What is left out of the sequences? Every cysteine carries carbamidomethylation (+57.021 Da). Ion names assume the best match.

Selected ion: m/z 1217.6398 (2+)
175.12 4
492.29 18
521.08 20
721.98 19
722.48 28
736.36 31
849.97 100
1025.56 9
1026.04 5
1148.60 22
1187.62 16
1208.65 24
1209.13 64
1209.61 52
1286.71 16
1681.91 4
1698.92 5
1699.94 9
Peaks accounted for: 849.97 y16++, 1209.13 parent-NH3++, 736.36 b7+, 1208.65 parent-H2O++, 1148.60 b11+, 492.29 y4+, 1286.71 y12+, 1025.56 y19++, 1698.92 y16+, 175.12 y1+, 1681.91 y16-NH3+
Possible sequences:
#1 AAIEVHDIGLEPVRNAAGELGFR, probability 0.60
#2 other, probability 0.40

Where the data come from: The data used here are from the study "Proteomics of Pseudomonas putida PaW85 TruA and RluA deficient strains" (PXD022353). Species sampled: Pseudomonas putida KT2440. The sample: strain: PaW85 (KT2440 isogenic); material: whole cells; genotype: wild type; medium: M9 glucose + casamino acids; time: mid-log phase. Digested with trypsin. The experiment used LTQ Orbitrap XL as its mass spectrometer.